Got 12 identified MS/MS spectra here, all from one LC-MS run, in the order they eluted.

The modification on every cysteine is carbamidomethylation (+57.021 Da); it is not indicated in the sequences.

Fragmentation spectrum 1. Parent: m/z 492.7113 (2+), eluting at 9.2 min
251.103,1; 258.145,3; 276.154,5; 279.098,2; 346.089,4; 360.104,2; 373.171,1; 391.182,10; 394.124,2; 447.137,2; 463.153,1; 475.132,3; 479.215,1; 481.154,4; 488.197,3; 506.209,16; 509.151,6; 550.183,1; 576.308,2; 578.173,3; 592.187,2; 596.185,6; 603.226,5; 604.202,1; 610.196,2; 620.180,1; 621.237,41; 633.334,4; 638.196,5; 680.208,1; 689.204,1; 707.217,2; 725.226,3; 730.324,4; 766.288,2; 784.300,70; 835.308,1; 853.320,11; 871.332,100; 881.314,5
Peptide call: LSYDDDEK
Confidence in the match: near certain, 99%
PTMs: none
Stretches of unproven order: E7-K8
What each peak is: 251.103 [int(SY)] | 258.145 [y2-H2O] | 276.154 [y2] | 279.098 [int(YD)] | 346.089 [int(DDD)] | 360.104 [int(DDE)] | 373.171 [y3-H2O] | 391.182 [y3] | 394.124 [int(YDD)] | 475.132 [int(DDDE)] | 479.215 [b4] | 481.154 [int(SYDD)] | 488.197 [y4-H2O] | 506.209 [y4] | 509.151 [int(YDDD)] | 603.226 [y5-H2O] | 621.237 [y5] | 766.288 [y6-H2O] | 784.300 [y6] | 853.320 [y7-H2O] | 871.332 [y7]

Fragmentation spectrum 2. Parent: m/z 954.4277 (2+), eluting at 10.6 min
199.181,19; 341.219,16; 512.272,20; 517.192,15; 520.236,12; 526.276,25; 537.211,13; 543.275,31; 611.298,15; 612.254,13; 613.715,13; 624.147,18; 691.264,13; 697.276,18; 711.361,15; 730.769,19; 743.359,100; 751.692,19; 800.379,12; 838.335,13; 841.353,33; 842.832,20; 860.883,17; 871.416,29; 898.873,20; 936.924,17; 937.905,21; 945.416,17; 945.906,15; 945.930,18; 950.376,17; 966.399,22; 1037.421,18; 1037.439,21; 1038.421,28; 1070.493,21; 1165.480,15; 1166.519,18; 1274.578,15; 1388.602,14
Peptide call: IINDSAEGAAQACSGGSDGK
Confidence in the match: very likely, 90%
PTMs: only the fixed ones
Protein match: Mannan endo-1,6-alpha-mannosidase (DAPK24_008530, A0AAV5QZU4)
Stretches of unproven order: D4-S5, A6-E7, A12-S14, G15-K20
What each peak is: 199.181 [a2] | 341.219 [b3] | 520.236 [y6] | 543.275 [b5] | 743.359 [b7] | 800.379 [b8] | 838.335 [y9] | 841.353 [y18 2+] | 871.416 [b9] | 945.416 [p-H2O 2+] | 945.906 [p-NH3 2+] | 966.399 [y10] | 1037.439 [y11] | 1070.493 [b11] | 1165.480 [y13] | 1388.602 [b14]

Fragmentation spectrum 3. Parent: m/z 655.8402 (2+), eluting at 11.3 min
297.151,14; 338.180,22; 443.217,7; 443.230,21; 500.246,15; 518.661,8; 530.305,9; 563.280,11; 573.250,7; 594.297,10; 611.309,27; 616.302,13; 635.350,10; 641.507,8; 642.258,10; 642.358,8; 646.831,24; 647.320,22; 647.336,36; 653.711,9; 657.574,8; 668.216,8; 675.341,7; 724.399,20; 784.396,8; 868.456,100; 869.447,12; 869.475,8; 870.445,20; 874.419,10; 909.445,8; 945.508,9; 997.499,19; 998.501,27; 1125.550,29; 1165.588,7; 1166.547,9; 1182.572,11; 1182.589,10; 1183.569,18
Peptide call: KGQEGSISSVYR
Confidence in the match: near certain, 99%
PTMs: none
Stretches of unproven order: Y11-R12
What each peak is: 297.151 [b3-NH3] | 338.180 [y2] | 443.230 [b4] | 500.246 [b5] | 563.280 [y10 2+] | 594.297 [y5-NH3] | 611.309 [y5] | 646.831 [p-H2O 2+] | 647.320 [p-NH3 2+] | 647.336 [p-H2O 2+ M+1] | 724.399 [y6] | 868.456 [y8] | 874.419 [b9] | 997.499 [y9] | 1125.550 [y10] | 1182.572 [y11]

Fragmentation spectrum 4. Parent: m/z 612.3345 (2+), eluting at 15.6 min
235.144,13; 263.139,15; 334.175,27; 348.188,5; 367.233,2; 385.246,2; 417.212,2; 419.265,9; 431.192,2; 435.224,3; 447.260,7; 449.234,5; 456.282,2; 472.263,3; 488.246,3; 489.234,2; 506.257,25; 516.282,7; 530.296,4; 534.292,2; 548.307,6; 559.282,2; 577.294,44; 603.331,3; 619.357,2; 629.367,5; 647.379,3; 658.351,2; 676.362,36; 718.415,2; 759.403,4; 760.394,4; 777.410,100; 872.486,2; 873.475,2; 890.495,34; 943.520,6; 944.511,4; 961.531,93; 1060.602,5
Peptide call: YVAITVAGTNSK
Confidence in the match: near certain, 99%
PTMs: none
Protein match: DUF7907 domain-containing protein (DAPK24_023730, A0AAV5R2M8)
Stretches of unproven order: N10-K12
What each peak is: 235.144 [a2] | 263.139 [b2] | 334.175 [b3] | 348.188 [y3] | 385.246 [int(VAIT)] | 419.265 [a4] | 447.260 [b4] | 449.234 [y4] | 472.263 [y10-H2O 2+] | 488.246 [y5-H2O] | 489.234 [y5-NH3] | 506.257 [y5] | 530.296 [b5-H2O] | 548.307 [b5] | 559.282 [y6-H2O] | 577.294 [y6] | 603.331 [p-H2O 2+] | 629.367 [b6-H2O] | 647.379 [b6] | 658.351 [y7-H2O] | 676.362 [y7] | 718.415 [b7] | 759.403 [y8-H2O] | 777.410 [y8] | 872.486 [y9-H2O] | 873.475 [y9-NH3] | 890.495 [y9] | 943.520 [y10-H2O] | 944.511 [y10-NH3] | 961.531 [y10] | 1060.602 [y11]

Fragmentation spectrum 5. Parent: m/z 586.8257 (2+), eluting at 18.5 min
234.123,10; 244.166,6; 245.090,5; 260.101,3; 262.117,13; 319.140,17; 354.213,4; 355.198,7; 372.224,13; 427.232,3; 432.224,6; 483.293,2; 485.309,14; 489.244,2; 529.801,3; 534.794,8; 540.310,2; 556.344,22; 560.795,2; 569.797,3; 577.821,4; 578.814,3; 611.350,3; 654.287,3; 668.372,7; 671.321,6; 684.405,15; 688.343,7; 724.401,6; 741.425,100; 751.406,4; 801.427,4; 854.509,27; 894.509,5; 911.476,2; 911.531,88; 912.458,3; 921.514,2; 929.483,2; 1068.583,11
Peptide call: NFGLGQAIQPK
Confidence in the match: near certain, 99%
PTMs: none
Stretches of unproven order: P10-K11
What each peak is: 234.123 [a2] | 244.166 [y2] | 245.090 [b2-NH3] | 262.117 [b2] | 319.140 [b3] | 354.213 [y3-H2O] | 355.198 [y3-NH3] | 372.224 [y3] | 432.224 [b4] | 485.309 [y4] | 489.244 [b5] | 529.801 [y10 2+] | 556.344 [y5] | 577.821 [p-H2O 2+] | 671.321 [b7-NH3] | 684.405 [y6] | 688.343 [b7] | 724.401 [y7-NH3] | 741.425 [y7] | 801.427 [b8] | 854.509 [y8] | 894.509 [y9-NH3] | 911.476 [b9-H2O] | 911.531 [y9] | 912.458 [b9-NH3] | 929.483 [b9]

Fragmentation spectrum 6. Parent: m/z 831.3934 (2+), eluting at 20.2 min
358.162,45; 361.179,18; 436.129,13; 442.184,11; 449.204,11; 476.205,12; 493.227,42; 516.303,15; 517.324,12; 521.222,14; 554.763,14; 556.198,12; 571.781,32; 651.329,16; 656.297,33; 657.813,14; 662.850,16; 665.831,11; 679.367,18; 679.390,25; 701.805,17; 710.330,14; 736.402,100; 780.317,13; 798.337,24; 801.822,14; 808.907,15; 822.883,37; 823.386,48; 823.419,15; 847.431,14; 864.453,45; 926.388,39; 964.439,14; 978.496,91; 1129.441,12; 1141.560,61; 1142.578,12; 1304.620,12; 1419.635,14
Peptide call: LEDYYNQGYDIIR
Confidence in the match: near certain, 99%
PTMs: none
Protein match: Glucan 1,3-beta-glucosidase (DAPK24_048580, A0AAV5RA68)
Stretches of unproven order: L1-E2, Y9-R13
What each peak is: 358.162 [b3] | 449.204 [int(GYDI)] | 493.227 [a4] | 521.222 [b4] | 556.198 [int(DYYN)] | 679.367 [y5] | 701.805 [y11-NH3 2+] | 710.330 [y11 2+] | 736.402 [y6] | 780.317 [b6-H2O] | 798.337 [b6] | 822.883 [p-NH3 2+] | 823.386 [p-NH3 2+ M+1] | 847.431 [y7-NH3] | 864.453 [y7] | 926.388 [b7] | 978.496 [y8] | 1129.441 [b9-NH3] | 1141.560 [y9] | 1304.620 [y10] | 1419.635 [y11]

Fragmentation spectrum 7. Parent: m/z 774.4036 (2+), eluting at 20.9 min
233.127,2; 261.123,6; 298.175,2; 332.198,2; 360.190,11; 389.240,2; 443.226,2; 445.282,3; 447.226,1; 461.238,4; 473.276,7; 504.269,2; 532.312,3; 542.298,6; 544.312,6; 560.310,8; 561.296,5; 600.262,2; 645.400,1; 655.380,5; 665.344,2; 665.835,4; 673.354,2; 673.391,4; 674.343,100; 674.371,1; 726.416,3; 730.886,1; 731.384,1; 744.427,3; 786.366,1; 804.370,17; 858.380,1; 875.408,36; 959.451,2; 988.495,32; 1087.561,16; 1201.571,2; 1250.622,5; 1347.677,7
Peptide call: SLPYVLAENGDIEK
Confidence in the match: near certain, 99%
PTMs: none
Protein match: Peptidase A1 domain-containing protein (DAPK24_013070, A0AAV5R0D7)
Stretches of unproven order: E8-G10, I12-K14
What each peak is: 233.127 [int(PY-CO)] | 261.123 [int(PY)] | 298.175 [b3] | 360.190 [int(PYV)] | 389.240 [y3] | 443.226 [b4-H2O] | 461.238 [b4] | 473.276 [int(LPYV)] | 504.269 [y4] | 532.312 [a5] | 542.298 [b5-H2O] | 544.312 [int(PYVLA)] | 560.310 [b5] | 645.400 [a6] | 655.380 [b6-H2O] | 665.344 [y12-H2O 2+] | 665.835 [y12-NH3 2+] | 673.354 [int(PYVLAE)] | 673.391 [b6] | 674.343 [y12 2+] | 726.416 [b7-H2O] | 730.886 [y13 2+] | 731.384 [y13 2+ M+1] | 744.427 [b7] | 786.366 [y7-H2O] | 804.370 [y7] | 858.380 [y8-NH3] | 875.408 [y8] | 988.495 [y9] | 1087.561 [y10] | 1250.622 [y11] | 1347.677 [y12]

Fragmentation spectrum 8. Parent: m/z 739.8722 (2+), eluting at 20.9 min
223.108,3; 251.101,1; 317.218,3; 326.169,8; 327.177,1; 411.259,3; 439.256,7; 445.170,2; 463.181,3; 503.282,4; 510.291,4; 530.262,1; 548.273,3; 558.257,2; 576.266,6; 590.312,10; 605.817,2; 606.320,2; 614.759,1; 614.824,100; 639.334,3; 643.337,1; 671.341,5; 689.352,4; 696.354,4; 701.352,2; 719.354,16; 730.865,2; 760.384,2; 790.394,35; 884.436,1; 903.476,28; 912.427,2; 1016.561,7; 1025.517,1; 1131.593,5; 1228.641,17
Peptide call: SYPDILAESGEIGK
Confidence in the match: near certain, 99%
PTMs: none
Protein match: Peptidase A1 domain-containing protein (DAPK24_013060, A0AAV5QZR7)
Stretches of unproven order: G10-E11, I12-K14
What each peak is: 223.108 [a2] | 251.101 [b2] | 317.218 [y3] | 326.169 [int(PDI)] | 439.256 [int(PDIL)] | 445.170 [b4-H2O] | 463.181 [b4] | 503.282 [y5] | 510.291 [int(PDILA)] | 548.273 [a5] | 558.257 [b5-H2O] | 576.266 [b5] | 590.312 [y6] | 605.817 [y12-H2O 2+] | 606.320 [y12-H2O 2+ M+1] | 614.824 [y12 2+] | 639.334 [int(PDILAE)] | 671.341 [b6-H2O] | 689.352 [b6] | 696.354 [y13 2+] | 701.352 [y7-H2O] | 719.354 [y7] | 730.865 [p-H2O 2+] | 760.384 [b7] | 790.394 [y8] | 903.476 [y9] | 1016.561 [y10] | 1131.593 [y11] | 1228.641 [y12]

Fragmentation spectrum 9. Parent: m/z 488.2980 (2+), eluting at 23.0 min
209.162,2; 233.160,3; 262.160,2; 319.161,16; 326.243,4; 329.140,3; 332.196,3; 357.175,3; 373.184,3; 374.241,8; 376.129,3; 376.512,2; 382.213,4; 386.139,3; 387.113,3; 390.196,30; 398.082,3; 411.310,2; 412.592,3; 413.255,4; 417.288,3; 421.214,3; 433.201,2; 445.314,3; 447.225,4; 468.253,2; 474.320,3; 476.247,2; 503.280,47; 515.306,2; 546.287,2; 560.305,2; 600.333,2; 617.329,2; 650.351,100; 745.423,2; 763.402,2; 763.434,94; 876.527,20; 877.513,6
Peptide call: VLLFIADGK
Confidence in the match: near certain, 99%
PTMs: none
Stretches of unproven order: D7-K9
What each peak is: 319.161 [y3] | 326.243 [b3] | 332.196 [int(FIA)] | 357.175 [int(IADG)] | 374.241 [int(LLF)] | 390.196 [y4] | 447.225 [int(FIAD)] | 503.280 [y5] | 650.351 [y6] | 745.423 [y7-H2O] | 763.434 [y7] | 876.527 [y8]

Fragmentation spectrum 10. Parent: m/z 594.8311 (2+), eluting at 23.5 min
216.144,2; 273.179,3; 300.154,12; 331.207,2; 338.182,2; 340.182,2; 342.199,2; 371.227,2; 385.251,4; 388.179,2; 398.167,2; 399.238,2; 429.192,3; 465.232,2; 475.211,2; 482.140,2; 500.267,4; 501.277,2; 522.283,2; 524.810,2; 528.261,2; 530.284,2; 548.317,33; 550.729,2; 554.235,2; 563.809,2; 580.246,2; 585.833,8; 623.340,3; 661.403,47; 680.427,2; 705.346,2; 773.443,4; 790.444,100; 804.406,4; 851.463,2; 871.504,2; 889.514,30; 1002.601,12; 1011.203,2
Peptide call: GELVELYIPR
Confidence in the match: near certain, 99%
PTMs: none
Stretches of unproven order: G1-E2, I8-R10
What each peak is: 300.154 [b3] | 331.207 [y5 2+] | 342.199 [int(ELV)] | 385.251 [y3] | 500.267 [a5] | 528.261 [b5] | 548.317 [y4] | 585.833 [p-H2O 2+] | 623.340 [b6-H2O] | 661.403 [y5] | 790.444 [y6] | 804.406 [b7] | 871.504 [y7-H2O] | 889.514 [y7] | 1002.601 [y8]

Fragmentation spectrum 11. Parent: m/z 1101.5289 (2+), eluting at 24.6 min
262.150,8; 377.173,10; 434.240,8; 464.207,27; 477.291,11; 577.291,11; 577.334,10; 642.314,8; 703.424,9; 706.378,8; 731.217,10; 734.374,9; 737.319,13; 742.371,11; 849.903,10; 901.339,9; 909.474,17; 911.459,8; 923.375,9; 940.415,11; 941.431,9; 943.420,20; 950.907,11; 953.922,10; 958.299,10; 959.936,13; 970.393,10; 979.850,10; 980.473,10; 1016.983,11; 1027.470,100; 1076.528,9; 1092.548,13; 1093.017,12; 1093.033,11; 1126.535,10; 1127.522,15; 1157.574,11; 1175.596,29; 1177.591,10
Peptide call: GILGYTEDQVVSTDFISDSR
Confidence in the match: very likely, 90%
PTMs: none
Protein match: Glyceraldehyde-3-phosphate dehydrogenase (DAPK24_000430, A0AAV5QXE4)
Stretches of unproven order: G1-L3, G4-Y5, T6-E7, D8-V10, S12-F15, S19-R20
What each peak is: 262.150 [y2] | 377.173 [y3] | 464.207 [y4] | 577.291 [y5] | 706.378 [a7] | 734.374 [b7] | 849.903 [y15 2+] | 959.936 [y17 2+] | 1027.470 [y9] | 1076.528 [b10] | 1092.548 [p-H2O 2+] | 1093.017 [p-NH3 2+] | 1126.535 [y10] | 1157.574 [b11-H2O] | 1175.596 [b11]

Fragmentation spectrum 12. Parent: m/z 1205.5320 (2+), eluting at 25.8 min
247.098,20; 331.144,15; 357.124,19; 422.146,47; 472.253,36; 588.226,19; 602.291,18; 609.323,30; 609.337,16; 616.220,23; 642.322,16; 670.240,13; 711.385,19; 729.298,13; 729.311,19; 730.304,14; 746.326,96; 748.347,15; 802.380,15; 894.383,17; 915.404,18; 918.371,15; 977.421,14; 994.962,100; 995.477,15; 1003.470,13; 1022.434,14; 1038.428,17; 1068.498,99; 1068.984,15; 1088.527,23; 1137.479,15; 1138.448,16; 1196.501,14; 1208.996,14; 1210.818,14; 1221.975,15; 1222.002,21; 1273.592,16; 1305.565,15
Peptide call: NCFPNIFEDGQTYNTFTVDK
Confidence in the match: very likely, 90%
PTMs: only the fixed ones
Protein match: pectin lyase (DAPK24_024760, A0AAV5R335)
Stretches of unproven order: N1-C2, P4-I6, F7-E8, G10-Q11, T12-T15, F16-K20
What each peak is: 422.146 [b3] | 472.253 [int(FPNI)] | 609.323 [y5] | 616.220 [b5-NH3] | 729.298 [b6-NH3] | 746.326 [b6] | 994.962 [y17 2+] | 1022.434 [b8] | 1068.498 [y18 2+] | 1088.527 [y9] | 1137.479 [b9] | 1273.592 [y11]

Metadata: Organisms in this study: Pichia kudriavzevii and Pichia kluyveri. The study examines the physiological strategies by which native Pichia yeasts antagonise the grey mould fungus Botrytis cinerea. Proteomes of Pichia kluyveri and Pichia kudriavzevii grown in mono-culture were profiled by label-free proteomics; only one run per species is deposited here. Sample conditions: material: cells from culture; treatment: mono-culture. Proteins were digested with trypsin. Acquired on timsTOF Pro.